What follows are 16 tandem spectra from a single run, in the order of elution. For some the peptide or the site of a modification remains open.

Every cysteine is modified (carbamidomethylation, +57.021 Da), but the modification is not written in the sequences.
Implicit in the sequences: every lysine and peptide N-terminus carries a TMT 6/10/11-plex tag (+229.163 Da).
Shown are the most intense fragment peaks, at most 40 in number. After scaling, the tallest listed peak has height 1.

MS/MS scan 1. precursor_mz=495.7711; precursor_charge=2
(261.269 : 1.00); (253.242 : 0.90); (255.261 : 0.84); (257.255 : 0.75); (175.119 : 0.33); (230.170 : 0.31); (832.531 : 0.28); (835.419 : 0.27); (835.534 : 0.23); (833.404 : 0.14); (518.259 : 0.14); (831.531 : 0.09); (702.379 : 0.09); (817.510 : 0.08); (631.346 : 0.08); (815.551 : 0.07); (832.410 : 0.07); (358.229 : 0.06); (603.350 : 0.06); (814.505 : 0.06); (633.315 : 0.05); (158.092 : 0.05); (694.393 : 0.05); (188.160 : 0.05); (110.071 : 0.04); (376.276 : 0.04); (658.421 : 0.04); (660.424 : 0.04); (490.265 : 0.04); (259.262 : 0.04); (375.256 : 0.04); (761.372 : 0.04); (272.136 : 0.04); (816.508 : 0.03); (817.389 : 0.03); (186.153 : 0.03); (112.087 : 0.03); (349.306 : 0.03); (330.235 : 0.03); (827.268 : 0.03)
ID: AGCINAR, probability 40% or something else, probability 60%
Measured neutral mass: 989.528 Da
Interpreted peaks: imm R-17 at 112.087, y1-17 at 158.092, y1 at 175.119, tag ion at 230.170, a2 at 330.235, b2 at 358.229, a3 at 490.265, b3 at 518.259, a4 at 603.350, b4 at 631.346, y5 at 633.315

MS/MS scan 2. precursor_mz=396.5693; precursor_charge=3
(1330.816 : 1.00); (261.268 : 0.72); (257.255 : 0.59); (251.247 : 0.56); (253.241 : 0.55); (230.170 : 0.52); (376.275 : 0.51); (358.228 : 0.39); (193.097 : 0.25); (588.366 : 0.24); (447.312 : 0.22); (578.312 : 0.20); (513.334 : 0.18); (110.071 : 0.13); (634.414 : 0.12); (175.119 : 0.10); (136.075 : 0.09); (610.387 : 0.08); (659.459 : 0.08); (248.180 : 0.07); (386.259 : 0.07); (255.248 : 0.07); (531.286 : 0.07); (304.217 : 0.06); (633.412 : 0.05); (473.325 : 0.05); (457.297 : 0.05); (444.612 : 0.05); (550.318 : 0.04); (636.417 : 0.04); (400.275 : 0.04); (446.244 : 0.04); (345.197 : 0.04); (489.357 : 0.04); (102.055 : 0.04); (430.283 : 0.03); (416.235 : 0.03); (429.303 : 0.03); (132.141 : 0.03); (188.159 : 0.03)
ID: AGYGHPK, probability 60% or something else, probability 40%
Measured neutral mass: 1186.686 Da
Interpreted peaks: imm H at 110.071, imm Y at 136.075, tag ion at 230.170, b2 at 358.228, y1 at 376.275, y2 at 473.325, a4 at 550.318, b4 at 578.312, y3 at 610.387

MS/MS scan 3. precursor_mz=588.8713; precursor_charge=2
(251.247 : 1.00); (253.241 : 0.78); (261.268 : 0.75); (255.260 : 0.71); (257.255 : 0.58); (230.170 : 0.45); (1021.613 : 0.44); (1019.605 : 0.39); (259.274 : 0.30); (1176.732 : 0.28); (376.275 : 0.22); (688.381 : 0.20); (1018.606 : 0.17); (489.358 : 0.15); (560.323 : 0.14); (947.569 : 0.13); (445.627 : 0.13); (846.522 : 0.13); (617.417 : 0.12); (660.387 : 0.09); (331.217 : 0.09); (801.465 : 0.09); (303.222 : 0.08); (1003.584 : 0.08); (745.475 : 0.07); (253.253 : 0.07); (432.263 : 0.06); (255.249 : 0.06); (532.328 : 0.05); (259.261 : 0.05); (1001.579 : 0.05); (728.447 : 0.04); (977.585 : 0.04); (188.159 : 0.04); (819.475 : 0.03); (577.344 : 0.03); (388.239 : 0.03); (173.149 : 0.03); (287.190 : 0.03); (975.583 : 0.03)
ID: TTQVAAK, probability 25% or something else, probability 75%
Measured neutral mass: 1175.728 Da
Interpreted peaks: tag ion at 230.170, a1 at 303.222, b1 at 331.217, y1 at 376.275, b2 at 432.263, a3 at 532.328, b3 at 560.323, y4 at 617.417, y5-17 at 728.447, y5 at 745.475, b6 at 801.465, y6 at 846.522, p at 1176.732

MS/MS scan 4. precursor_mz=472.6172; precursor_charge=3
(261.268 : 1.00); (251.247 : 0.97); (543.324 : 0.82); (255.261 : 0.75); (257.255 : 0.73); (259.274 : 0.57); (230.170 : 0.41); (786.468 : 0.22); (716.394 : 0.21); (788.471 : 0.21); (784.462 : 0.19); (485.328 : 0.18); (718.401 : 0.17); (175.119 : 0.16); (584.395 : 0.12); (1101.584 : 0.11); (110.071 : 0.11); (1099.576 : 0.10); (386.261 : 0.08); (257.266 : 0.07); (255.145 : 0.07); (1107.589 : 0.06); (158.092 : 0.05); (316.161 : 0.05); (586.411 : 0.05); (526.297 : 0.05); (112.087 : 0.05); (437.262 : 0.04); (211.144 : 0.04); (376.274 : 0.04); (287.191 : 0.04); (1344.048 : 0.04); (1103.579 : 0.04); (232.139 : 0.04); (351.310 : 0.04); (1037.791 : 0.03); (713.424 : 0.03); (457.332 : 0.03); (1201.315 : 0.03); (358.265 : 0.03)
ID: GNKDPLTGR, probability 80% or something else, probability 20%
Measured neutral mass: 1414.830 Da
Interpreted peaks: imm R-17 at 112.087, y1-17 at 158.092, y1 at 175.119, tag ion at 230.170, y2 at 232.139, b1 at 287.191, y3-17 at 316.161, b4^2 at 437.262, y5-17 at 526.297, y5 at 543.324

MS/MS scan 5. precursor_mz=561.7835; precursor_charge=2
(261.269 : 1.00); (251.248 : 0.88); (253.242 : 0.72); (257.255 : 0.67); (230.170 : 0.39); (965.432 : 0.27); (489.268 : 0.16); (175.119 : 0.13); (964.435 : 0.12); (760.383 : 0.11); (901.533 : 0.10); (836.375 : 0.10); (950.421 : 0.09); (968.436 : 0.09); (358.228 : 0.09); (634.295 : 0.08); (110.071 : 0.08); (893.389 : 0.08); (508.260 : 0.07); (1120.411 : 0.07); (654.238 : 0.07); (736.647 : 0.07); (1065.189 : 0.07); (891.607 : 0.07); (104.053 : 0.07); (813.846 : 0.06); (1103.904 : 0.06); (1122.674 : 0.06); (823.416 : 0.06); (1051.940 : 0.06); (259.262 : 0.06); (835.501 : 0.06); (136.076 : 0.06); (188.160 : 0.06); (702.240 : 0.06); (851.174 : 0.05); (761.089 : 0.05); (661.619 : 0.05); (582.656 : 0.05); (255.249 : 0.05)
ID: GAMPSSMGR, probability 75% or something else, probability 25%
Measured neutral mass: 1121.552 Da
Interpreted peaks: imm M at 104.053, y1 at 175.119, tag ion at 230.170, b2 at 358.228, b3 at 489.268, y6 at 634.295, b6 at 760.383, y8 at 836.375

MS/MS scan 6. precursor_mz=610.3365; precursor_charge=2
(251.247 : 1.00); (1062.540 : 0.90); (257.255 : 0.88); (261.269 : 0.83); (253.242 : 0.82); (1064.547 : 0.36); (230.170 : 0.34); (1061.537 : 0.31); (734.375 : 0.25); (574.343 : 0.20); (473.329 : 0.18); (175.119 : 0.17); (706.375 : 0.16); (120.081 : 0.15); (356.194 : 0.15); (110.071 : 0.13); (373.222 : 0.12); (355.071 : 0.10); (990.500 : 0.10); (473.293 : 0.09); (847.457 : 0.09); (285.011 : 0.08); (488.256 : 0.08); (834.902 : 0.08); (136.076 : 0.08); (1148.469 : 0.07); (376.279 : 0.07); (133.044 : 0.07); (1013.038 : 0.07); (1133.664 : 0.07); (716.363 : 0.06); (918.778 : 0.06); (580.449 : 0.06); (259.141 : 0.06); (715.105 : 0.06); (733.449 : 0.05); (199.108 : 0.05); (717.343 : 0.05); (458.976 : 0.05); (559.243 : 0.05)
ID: GSVTCIPTR, probability 85% or something else, probability 15%
Precursor error: -0.7 ppm; Explained intensity: 20%; Measured neutral mass: 1218.658 Da; Residues whose order the peaks leave open: G1-V3, P7-T8
Interpreted peaks: imm C(cam) at 133.044, y1 at 175.119, tag ion at 230.170, y2-17 at 259.141, y3-17 at 356.194, y3 at 373.222, b3 at 473.293, b4 at 574.343, a5 at 706.375, b5-18 at 716.363, b5 at 734.375, b6 at 847.457

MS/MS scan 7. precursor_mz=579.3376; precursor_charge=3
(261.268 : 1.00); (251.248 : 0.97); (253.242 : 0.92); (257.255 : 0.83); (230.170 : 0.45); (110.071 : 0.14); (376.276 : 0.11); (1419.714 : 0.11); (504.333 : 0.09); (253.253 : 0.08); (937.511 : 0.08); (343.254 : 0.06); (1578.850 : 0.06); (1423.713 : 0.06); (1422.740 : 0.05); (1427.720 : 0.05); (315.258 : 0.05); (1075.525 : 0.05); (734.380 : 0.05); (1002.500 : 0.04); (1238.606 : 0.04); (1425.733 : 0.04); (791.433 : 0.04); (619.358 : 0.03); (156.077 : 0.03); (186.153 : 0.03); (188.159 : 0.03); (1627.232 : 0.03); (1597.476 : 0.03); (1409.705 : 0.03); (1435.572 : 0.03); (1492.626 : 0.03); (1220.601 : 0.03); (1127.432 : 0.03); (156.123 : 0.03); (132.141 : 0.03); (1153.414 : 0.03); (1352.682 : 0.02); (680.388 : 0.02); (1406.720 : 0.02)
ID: LMGNKDDQK, probability 85% or something else, probability 15%
Precursor error: +0.2 ppm; Explained intensity: 14%; Organism: Mytilus galloprovincialis; Measured neutral mass: 1734.991 Da; Residues whose order the peaks leave open: M2-K5
Interpreted peaks: tag ion at 230.170, a1 at 315.258, b1 at 343.254, y1 at 376.276, y2 at 504.333, y3 at 619.358, y4 at 734.380

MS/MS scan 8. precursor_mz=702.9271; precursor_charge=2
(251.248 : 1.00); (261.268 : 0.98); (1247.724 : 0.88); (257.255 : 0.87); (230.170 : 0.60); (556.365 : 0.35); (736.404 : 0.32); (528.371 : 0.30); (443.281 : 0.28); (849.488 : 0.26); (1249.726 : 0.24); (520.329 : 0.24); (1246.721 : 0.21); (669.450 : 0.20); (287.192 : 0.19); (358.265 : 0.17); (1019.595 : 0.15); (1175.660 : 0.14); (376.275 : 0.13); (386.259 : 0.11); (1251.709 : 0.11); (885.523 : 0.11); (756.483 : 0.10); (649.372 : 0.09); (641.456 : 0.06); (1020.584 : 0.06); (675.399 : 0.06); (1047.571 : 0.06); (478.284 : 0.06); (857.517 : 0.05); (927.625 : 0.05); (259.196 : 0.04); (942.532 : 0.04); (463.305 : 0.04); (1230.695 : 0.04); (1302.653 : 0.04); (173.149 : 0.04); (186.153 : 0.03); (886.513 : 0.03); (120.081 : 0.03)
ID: VNLLSTDGK, probability 85% or something else, probability 15%
Precursor error: +0.5 ppm; Explained intensity: 33%; Organism: Mytilus galloprovincialis; Measured neutral mass: 1403.840 Da; Residues whose order the peaks leave open: V1-N2, T6-G8
Interpreted peaks: tag ion at 230.170, y1-18 at 358.265, y1 at 376.275, b2 at 443.281, a3 at 528.371, b3 at 556.365, a4 at 641.456, y4 at 649.372, b4 at 669.450, y5 at 736.404, b5 at 756.483, y6 at 849.488

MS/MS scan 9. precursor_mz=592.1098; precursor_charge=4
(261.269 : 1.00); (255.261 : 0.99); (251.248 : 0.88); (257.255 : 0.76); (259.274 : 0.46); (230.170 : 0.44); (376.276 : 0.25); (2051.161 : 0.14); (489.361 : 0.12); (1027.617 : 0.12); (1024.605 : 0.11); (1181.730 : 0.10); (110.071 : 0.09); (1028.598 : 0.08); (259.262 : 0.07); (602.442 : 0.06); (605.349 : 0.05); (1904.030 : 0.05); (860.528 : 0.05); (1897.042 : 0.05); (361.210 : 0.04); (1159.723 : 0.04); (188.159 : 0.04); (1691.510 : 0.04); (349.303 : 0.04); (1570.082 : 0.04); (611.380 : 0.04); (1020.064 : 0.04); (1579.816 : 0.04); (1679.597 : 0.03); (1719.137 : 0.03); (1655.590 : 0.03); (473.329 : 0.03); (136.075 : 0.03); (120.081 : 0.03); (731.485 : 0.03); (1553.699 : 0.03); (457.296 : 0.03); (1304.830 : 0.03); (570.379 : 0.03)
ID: MSEKDVKEEILK, probability 90%
Precursor error: -0.4 ppm; Explained intensity: 15%; Organism: Mytilus galloprovincialis; Measured neutral mass: 2364.410 Da; Residues whose order the peaks leave open: S2-K7
Interpreted peaks: tag ion at 230.170, b1 at 361.210, y1 at 376.276, y2 at 489.361, y3 at 602.442, y4 at 731.485, y5 at 860.528

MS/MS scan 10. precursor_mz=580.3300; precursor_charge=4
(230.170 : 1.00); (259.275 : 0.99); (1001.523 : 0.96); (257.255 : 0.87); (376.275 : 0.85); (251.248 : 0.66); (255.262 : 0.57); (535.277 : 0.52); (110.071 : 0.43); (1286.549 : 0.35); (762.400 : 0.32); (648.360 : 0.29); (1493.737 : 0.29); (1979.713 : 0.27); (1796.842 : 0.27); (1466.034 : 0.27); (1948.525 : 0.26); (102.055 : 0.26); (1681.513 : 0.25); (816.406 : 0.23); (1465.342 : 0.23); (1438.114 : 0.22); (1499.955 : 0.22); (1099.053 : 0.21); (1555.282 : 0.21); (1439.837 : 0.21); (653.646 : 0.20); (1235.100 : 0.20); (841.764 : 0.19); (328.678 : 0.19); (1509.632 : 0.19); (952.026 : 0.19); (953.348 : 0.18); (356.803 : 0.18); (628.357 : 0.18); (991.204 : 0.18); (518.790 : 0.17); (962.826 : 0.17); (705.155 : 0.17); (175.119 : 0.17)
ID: MSSLNETIKDIDHK, probability 65% or something else, probability 35%
Measured neutral mass: 2317.291 Da
Interpreted peaks: imm E at 102.055, imm H at 110.071, tag ion at 230.170, y1 at 376.275, b3 at 535.277, y3 at 628.357, b4 at 648.360, b5 at 762.400

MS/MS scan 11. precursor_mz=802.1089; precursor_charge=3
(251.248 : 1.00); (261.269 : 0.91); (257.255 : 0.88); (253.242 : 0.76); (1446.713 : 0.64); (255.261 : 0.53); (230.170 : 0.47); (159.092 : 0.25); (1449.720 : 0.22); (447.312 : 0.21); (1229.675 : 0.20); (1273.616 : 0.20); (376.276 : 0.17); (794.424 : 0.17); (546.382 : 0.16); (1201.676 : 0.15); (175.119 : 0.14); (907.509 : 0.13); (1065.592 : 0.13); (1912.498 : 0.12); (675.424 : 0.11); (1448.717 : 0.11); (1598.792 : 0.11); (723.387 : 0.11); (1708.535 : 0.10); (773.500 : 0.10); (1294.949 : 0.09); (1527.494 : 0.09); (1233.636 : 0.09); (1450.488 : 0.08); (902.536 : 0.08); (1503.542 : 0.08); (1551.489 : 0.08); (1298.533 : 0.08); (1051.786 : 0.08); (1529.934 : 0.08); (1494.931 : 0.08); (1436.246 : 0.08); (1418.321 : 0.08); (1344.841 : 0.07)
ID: GKEETPEWWQEVAK, probability 90%
Precursor error: +0.2 ppm; Explained intensity: 21%; Measured neutral mass: 2403.305 Da; Residues whose order the peaks leave open: G1-E3, T5-E7, W8-Q10
Interpreted peaks: imm W at 159.092, tag ion at 230.170, y1 at 376.276, y2 at 447.312, y3 at 546.382, y4 at 675.424, b3 at 773.500, b4 at 902.536, a7 at 1201.676, b7 at 1229.675

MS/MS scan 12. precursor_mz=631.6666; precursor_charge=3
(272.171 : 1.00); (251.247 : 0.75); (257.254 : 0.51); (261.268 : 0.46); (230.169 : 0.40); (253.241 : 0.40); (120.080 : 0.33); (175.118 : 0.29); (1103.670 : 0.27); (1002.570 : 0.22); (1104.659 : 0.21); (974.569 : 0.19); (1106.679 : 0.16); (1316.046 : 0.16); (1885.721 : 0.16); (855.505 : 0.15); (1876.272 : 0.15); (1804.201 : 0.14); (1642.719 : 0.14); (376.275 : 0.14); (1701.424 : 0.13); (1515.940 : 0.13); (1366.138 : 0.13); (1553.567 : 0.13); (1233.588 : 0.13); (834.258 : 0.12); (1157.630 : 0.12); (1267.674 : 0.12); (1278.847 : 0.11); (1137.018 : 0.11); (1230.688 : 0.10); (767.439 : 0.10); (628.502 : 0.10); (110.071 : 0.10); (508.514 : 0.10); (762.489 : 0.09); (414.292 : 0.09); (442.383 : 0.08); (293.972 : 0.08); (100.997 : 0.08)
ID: RGPPFAFVEFEDPR, probability 75% or something else, probability 25%
Measured neutral mass: 1891.978 Da
Interpreted peaks: imm F at 120.080, y1 at 175.118, tag ion at 230.169, y2 at 272.171, b5-17 at 767.439, b6 at 855.505, a7 at 974.569, b7 at 1002.570, b9 at 1230.688

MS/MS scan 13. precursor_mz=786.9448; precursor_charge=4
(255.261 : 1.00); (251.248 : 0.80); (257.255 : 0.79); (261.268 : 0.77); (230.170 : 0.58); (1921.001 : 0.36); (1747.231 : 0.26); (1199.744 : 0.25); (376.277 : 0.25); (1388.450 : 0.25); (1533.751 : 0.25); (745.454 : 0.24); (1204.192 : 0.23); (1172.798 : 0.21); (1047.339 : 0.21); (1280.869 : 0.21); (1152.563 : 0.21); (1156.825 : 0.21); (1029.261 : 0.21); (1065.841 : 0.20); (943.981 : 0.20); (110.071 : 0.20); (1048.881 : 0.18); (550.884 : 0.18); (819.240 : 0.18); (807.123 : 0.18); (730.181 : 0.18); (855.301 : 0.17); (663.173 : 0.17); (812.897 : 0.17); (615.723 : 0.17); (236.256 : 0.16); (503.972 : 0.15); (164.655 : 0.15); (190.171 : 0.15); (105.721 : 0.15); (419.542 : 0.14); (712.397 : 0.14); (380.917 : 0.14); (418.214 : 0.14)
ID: no reliable match
Measured neutral mass: 3143.750 Da

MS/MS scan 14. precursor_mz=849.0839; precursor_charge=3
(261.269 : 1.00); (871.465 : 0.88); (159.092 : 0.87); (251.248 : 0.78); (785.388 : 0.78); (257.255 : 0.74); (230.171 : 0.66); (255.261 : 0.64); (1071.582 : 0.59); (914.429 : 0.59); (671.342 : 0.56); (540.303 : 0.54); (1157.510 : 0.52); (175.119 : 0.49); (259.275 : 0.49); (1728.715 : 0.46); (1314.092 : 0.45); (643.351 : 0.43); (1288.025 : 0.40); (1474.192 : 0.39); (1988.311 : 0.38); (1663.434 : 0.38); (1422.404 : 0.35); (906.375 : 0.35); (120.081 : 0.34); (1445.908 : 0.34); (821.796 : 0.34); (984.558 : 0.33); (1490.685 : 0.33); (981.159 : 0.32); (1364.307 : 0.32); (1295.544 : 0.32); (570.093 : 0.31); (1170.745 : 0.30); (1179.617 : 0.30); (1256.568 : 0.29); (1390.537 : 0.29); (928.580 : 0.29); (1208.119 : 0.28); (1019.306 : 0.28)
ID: YFMNEENNWSLDISELRR, probability 90%
Precursor error: +1.1 ppm; Explained intensity: 41%; Organism: Mytilus galloprovincialis; Measured neutral mass: 2544.230 Da; Residues whose order the peaks leave open: Y1-F2, E6-N7, N8-R17
Interpreted peaks: imm F at 120.081, imm W at 159.092, y1 at 175.119, tag ion at 230.171, b2 at 540.303, a3 at 643.351, b3 at 671.342, b4 at 785.388, y7-17 at 871.465, b5 at 914.429, y8-17 at 984.558, y9-17 at 1071.582, b7 at 1157.510

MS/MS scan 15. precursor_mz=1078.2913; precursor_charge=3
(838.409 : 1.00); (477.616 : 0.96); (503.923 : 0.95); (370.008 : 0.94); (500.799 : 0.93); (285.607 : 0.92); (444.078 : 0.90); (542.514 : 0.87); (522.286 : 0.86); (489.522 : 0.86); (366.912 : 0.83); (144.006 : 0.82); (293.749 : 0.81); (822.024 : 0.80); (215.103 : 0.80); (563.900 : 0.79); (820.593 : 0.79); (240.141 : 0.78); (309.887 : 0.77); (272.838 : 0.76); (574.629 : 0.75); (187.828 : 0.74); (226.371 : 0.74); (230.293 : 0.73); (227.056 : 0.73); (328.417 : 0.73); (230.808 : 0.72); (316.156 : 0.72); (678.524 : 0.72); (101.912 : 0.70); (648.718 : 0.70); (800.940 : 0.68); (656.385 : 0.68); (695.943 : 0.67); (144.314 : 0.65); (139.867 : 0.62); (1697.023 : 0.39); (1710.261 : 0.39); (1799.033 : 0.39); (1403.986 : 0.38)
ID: not identified
Measured neutral mass: 3231.852 Da

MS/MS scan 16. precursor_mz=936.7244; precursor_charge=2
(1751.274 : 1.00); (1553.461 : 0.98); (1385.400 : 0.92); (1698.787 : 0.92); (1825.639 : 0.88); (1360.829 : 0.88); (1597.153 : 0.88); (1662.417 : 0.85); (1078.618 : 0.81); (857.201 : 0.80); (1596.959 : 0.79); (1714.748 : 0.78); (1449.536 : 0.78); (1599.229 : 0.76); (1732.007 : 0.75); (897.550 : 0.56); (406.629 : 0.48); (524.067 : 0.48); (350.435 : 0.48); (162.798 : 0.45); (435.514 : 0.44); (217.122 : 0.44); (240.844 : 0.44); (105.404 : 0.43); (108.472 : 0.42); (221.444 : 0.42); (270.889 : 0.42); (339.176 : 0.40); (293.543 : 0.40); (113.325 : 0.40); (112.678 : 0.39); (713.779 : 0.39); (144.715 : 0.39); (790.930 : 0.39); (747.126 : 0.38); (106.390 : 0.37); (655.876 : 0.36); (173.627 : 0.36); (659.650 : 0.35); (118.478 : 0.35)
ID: unidentified
Measured neutral mass: 1871.434 Da

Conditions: The origin of the sample is Mytilus galloprovincialis. The sample: run type: fraction series; material: gills; mixed conditions: control, solvent control (acetone) and TDCPP 10 µg/L at 7 and 28 days; extract: high pH reversed-phase peptide fraction; fraction: fraction 5. The sample was digested using trypsin. The instrument used was LTQ Orbitrap Elite.